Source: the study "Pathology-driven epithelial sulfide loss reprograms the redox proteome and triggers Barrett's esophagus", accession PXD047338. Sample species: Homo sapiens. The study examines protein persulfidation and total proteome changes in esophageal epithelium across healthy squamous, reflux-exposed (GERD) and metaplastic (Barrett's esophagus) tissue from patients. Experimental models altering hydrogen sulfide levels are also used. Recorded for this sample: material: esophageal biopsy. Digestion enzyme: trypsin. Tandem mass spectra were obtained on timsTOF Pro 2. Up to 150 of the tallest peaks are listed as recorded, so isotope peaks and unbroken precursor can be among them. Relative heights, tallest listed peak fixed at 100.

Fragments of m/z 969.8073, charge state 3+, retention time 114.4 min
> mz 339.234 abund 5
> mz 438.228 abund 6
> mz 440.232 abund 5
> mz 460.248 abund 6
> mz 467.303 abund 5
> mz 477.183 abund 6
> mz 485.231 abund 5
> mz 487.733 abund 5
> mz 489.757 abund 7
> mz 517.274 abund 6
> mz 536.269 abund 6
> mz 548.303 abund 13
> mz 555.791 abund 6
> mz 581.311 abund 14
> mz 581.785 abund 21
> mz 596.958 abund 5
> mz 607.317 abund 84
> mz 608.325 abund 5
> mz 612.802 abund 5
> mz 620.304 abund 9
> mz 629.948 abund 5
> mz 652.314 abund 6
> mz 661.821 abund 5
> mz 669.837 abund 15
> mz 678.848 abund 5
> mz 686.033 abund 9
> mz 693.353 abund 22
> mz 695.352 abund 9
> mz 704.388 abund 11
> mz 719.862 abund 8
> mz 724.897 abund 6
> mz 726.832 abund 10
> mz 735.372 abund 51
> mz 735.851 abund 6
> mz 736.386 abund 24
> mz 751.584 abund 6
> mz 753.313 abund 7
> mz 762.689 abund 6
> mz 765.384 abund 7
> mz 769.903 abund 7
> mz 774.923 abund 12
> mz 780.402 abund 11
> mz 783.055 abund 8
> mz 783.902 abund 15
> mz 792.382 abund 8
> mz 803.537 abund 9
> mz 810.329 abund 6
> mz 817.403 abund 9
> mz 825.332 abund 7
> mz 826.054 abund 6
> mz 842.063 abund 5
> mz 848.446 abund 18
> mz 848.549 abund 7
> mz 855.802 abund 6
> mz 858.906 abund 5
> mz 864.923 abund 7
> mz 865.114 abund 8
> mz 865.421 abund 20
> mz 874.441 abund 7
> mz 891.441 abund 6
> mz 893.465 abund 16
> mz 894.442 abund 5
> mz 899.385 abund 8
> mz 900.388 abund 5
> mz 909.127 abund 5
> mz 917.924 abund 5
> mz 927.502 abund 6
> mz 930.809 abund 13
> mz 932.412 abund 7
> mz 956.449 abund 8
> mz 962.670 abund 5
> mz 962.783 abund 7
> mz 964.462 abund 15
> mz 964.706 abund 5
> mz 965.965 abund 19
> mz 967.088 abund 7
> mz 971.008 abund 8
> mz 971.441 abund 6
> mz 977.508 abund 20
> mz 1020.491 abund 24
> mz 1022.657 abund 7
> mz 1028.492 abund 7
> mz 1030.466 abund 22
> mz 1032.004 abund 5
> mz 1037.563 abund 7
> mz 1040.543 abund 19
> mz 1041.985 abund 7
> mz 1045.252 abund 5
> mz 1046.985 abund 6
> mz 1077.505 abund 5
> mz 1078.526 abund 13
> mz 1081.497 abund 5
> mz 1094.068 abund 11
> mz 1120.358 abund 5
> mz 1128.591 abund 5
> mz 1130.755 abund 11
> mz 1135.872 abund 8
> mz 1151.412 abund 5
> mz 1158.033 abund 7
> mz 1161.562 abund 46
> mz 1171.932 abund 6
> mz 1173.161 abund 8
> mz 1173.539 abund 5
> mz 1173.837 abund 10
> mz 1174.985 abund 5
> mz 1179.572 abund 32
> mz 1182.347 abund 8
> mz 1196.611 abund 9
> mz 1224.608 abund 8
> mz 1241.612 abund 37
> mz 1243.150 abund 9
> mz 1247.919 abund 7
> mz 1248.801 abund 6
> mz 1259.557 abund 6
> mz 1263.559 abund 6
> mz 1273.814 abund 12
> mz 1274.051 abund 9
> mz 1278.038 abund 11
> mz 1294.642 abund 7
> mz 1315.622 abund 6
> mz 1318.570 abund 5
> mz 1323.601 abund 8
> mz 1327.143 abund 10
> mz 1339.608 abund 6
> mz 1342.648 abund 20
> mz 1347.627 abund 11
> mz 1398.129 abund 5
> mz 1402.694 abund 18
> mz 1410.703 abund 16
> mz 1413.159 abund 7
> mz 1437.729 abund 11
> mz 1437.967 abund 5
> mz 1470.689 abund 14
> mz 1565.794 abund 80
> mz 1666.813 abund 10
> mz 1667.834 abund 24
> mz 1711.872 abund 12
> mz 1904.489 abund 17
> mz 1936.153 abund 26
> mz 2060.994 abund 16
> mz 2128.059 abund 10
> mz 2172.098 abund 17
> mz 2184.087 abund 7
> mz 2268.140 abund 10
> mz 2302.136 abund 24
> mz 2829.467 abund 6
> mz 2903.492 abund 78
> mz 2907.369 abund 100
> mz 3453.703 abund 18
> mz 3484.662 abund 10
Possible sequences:
1. KASYSGVSLFSNPVQYW[Oxidation]EIQPSTFR 90%
PTMs: oxidation on W17 | Chemical formula: C134H195N33O40 | Error: -8.2 ppm | Bonds covered: 13 of 24 | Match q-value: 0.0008 | Species: Homo sapiens | Order not shown by the fragments: K1-V7, S11-N12, P21-R25
Fragment assignments: 607.317 (y(5)), 1565.794 (b(15)), 735.372 (y(6)), 1161.562 (y(9)-H2O), 1241.612 (b(12)), 1179.572 (y(9)), 1030.466 (b(18)++), 693.353 (b(7)), 581.785 (y(9)-NH3++), 977.508 (y(8)), 1342.648 (y(10)), 965.965 (b(17)++), 1040.543 (b(10)), 848.446 (y(7)), 893.465 (b(9)), 669.837 (b(13)++), 1470.689 (y(11)), 1078.526 (b(19)-NH3++), 1437.729 (b(14)), 780.402 (b(8)), 726.832 (y(11)-H2O++), 1666.813 (y(13)), 2128.059 (y(17)), 1224.608 (b(12)-NH3), 864.923 (b(16)++), 438.228 (b(9)-H2O++), 735.851 (y(11)++), 612.802 (b(12)-NH3++), 608.325 (y(5) M+1)